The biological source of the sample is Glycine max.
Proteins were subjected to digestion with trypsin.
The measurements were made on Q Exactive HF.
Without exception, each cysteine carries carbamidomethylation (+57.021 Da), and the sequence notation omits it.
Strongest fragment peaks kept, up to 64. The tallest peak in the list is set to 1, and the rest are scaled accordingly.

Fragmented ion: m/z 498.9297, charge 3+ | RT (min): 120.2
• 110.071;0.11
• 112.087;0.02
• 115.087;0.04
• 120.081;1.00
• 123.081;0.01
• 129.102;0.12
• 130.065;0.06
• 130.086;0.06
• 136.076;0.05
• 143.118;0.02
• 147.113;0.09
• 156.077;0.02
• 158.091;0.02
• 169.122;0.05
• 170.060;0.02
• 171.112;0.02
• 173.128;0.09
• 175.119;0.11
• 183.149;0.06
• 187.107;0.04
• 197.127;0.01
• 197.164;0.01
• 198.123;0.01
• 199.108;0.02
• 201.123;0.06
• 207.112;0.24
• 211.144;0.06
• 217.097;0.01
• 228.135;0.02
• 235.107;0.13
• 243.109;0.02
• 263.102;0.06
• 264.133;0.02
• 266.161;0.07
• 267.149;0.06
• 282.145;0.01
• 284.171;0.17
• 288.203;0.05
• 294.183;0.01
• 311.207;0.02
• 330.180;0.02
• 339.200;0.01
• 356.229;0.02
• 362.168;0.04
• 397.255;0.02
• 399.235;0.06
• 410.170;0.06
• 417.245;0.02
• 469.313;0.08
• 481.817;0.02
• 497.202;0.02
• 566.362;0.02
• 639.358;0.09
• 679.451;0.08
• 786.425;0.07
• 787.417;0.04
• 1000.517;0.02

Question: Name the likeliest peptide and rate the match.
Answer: ISFFDVFGNAIHK (prob. 0.99)

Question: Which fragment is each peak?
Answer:
y1: 147.113
y2: 284.171
y3: 397.255
y6: 639.358
y7: 786.425
y9: 1000.517
b2: 201.123
y1-H2O: 129.102
y1-NH3: 130.086
y2-H2O: 266.161
b3-H2O: 330.180
a2: 173.128
internal-SF-CO: 207.112
internal-SF-H2O: 217.097
internal-SF: 235.107
internal-GNA: 243.109
internal-FD: 263.102
internal-FDV: 362.168
internal-FFD: 410.170
internal-SFFD: 497.202
immonium H: 110.071
immonium F: 120.081